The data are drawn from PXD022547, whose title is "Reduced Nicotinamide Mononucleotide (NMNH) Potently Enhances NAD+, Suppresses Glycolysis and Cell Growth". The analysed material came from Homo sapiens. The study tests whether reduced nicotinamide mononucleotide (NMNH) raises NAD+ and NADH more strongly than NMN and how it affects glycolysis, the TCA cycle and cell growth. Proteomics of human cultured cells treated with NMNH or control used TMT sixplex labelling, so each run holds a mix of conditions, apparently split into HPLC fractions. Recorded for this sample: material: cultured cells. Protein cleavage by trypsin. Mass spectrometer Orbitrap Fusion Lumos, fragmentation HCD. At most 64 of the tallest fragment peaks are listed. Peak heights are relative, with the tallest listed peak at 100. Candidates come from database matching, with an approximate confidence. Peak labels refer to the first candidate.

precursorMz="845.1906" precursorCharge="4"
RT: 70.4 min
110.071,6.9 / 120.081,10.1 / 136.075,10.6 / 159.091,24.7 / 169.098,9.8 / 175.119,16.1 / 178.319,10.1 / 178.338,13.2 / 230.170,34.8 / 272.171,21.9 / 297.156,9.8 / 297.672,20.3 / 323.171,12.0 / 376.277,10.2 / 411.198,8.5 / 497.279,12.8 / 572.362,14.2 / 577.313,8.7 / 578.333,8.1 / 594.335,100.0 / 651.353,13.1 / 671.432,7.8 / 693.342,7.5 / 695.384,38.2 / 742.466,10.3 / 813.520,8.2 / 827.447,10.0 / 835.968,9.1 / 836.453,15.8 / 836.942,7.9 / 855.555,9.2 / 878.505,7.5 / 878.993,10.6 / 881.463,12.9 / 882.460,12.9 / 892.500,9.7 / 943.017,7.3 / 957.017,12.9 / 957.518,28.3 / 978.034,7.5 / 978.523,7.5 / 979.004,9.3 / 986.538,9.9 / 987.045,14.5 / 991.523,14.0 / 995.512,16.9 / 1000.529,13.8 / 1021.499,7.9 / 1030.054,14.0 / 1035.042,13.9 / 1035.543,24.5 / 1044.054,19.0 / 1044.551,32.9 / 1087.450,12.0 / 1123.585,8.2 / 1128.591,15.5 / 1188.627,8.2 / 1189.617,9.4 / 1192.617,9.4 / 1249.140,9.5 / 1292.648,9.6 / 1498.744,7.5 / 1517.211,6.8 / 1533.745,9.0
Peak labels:
* 175.119 = y1+ +R
* 272.171 = y2+ +P
* 497.279 = y4+ +PQ
* 594.335 = y5+ +P
* 297.672 = y5++
* 695.384 = y6+ +T
* 881.463 = y7+ +W
* 995.512 = y8+ +N
* 572.362 = b3+ +DK(tmt)V
* 671.432 = b4+ +V
* 742.466 = b5+ +A
* 855.555 = b6+ +L
* 835.968 = b13++
* 892.500 = b14++ +L
* 957.017 = b15++ +E
* 1000.529 = b16++ +S
* 1044.054 = b17++ +S
* 1249.140 = b21++
* 577.313 = y5-NH3+
* 827.447 = b13-NH3++
* 991.523 = b16-H2O++
* 1035.042 = b17-H2O++
* 1035.543 = b17-NH3++
* 169.098 = internal PA
* 297.156 = internal PAQ
* 323.171 = internal PPQ
* 411.198 = internal PAQN
* 159.091 = immonium W
* 230.170 = tag ion
* 882.460 = y7+ M+1
* 957.518 = b15++ M+1
* 1044.551 = b17++ M+1
Best hit: DK(tmt)VVALAEGREWSLESSPAQNWTPPQPR [secure, 99%]
Mods: a TMT 6/10/11-plex tag on K2 | Chemical formula: C147[13C]4H234N41[15N]O46 | Calculated monoisotopic mass: 3376.7367 Da | Precursor error: -1.0 ppm | Matched intensity: 66% | Protein: ADP-ribosylation factor GTPase-activating protein 1 (ARFGAP1, Q8N6T3) | Position in protein: 113-140 | Protein's organism: Homo sapiens | Precursor neutral mass: 3376.733 Da | Order not shown by the fragments: D1-V3, A7-S13, P18-Q20, P25-Q26